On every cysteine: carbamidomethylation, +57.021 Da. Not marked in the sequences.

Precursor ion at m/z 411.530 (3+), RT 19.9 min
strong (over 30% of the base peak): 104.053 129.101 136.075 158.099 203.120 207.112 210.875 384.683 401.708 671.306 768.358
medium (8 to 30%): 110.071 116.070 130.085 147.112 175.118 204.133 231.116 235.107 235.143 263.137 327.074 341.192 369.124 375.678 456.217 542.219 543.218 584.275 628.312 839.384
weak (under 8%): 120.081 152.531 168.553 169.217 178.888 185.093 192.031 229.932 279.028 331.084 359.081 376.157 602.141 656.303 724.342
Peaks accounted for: 104.053 [M immonium], 110.071 [H immonium], 129.101 [y1-H2O+], 130.085 [y1-NH3+], 136.075 [Y immonium], 147.112 [y1+], 185.093 [internal-PS], 203.120 [a2+], 204.133 [y2+], 207.112 [internal-YA-CO], 231.116 [b2+], 235.107 [internal-YA], 235.143 [internal-VY-CO], 263.137 [internal-VY], 341.192 [y3+], 375.678 [y7-H2O++], 384.683 [y7++], 456.217 [y4+], 584.275 [y5+], 671.306 [y6+], 768.358 [y7+]
Match: MVYAPSQDHGK (99%)
Chemical formula: C53H81N15O17S
Explained intensity: 66%
Cleavages seen: 8 of 10
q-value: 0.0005
Observed mass: 1231.568 Da

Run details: Digested with trypsin. The instrument was Q Exactive HF-X.